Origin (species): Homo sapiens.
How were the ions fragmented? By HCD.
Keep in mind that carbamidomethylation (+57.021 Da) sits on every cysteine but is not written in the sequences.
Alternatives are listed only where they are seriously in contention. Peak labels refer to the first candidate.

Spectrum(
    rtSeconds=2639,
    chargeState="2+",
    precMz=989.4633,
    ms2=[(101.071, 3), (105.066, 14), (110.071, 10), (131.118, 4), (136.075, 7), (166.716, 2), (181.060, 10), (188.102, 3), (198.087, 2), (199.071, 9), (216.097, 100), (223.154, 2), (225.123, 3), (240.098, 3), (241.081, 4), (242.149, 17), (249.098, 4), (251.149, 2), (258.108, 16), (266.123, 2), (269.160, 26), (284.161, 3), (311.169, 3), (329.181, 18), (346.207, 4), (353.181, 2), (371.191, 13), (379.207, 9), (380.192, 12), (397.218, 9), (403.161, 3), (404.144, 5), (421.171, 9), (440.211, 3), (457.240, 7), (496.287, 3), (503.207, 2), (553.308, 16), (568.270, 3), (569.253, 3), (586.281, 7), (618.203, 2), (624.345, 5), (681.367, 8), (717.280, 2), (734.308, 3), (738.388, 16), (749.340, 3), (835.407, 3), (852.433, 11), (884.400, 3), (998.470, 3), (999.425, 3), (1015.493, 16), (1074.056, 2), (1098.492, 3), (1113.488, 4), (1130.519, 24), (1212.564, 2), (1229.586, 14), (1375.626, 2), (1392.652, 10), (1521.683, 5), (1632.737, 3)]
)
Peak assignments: 101.071 imm(Q); 110.071 imm(H); 136.075 imm(Y); 188.102 a(2); 198.087 b(2)-H2O; 199.071 b(2)-NH3; 216.097 b(2); 240.098 int. QE-H2O; 242.149 int. QI; 251.149 y(2)-H2O; 258.108 int. QE; 266.123 int. QH; 269.160 y(2); 311.169 b(3)-H2O; 329.181 b(3); 353.181 int. IQE-H2O; 371.191 int. IQE; 379.207 y(3)-H2O; 380.192 y(3)-NH3; 397.218 y(3); 403.161 int. QEY-H2O; 421.171 int. QEY; 440.211 b(4)-NH3; 457.240 b(4); 496.287 y(4); 553.308 y(5); 568.270 b(5)-H2O; 569.253 b(5)-NH3; 586.281 b(5); 624.345 y(6); 681.367 y(7); 738.388 y(8); 749.340 b(6); 835.407 y(9)-NH3; 852.433 y(9); 998.470 y(10)-NH3; 1015.493 y(10); 1113.488 y(11)-NH3; 1130.519 y(11); 1212.564 y(12)-NH3; 1229.586 y(12); 1375.626 y(13)-NH3; 1392.652 y(13); 1521.683 y(14); 1632.737 y(15)-NH3
First choice: SQIQEYVDYNGGAGVQHI (99%)
Calculated mass: 1976.9228 Da | Precursor error: -5.4 ppm | Matched intensity: 86% | Protein match: 4-hydroxyphenylpyruvate dioxygenase (HPD, P32754) | Protein's organism: Homo sapiens | Observed mass: 1976.912 Da | Order not shown by the fragments: S1-Q2, H17-I18